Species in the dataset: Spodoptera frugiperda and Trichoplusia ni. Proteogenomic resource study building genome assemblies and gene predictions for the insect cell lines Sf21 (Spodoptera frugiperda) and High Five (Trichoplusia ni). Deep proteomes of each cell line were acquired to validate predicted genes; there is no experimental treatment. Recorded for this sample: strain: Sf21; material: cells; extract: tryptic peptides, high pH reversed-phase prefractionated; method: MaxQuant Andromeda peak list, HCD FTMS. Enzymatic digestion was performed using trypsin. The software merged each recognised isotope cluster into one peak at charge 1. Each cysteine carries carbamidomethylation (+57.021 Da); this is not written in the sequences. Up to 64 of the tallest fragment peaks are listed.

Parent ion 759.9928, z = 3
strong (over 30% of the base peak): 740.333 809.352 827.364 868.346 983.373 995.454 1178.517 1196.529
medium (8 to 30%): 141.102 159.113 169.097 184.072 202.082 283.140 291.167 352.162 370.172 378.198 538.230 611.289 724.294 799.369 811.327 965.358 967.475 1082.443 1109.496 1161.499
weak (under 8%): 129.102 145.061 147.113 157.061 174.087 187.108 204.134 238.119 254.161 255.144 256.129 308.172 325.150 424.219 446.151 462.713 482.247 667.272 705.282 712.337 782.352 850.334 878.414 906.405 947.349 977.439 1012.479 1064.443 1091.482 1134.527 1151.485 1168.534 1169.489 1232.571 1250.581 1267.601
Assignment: RPNNEESPANSVN[+0.9840]GSGECSSGK, 0.99
Modified residues: deamidation on N13
Share of listed intensity explained: 86%
Measured neutral mass: 2276.957 Da
Stretches of unproven order: R1-P2
Interpreted peaks: 147.113 = y1, 204.134 = y2, 291.167 = y3, 378.198 = y4, 538.230 = y5, 667.272 = y6, 724.294 = y7, 811.327 = y8, 868.346 = y9, 983.373 = y10, 1082.443 = y11, 254.161 = b2, 482.247 = b4, 611.289 = b5, 740.333 = b6, 827.364 = b7, 462.713 = b8^2, 995.454 = b9, 1109.496 = b10, 1196.529 = b11, 129.102 = y1-H2O, 187.108 = y2-NH3, 850.334 = y9-H2O, 965.358 = y10-H2O, 809.352 = b7-H2O, 906.405 = b8-H2O, 977.439 = b9-H2O, 1091.482 = b10-H2O, 1178.517 = b11-H2O, 712.337 = a6, 799.369 = a7, 1168.534 = a11, 141.102 = int PA-CO, 145.061 = int GS, 169.097 = int PA, 174.087 = int NS-CO, 184.072 = int NS-H2O, 202.082 = int NS, 238.119 = int SPA-H2O, 256.129 = int SPA, 283.140 = int PAN, 370.172 = int SPAN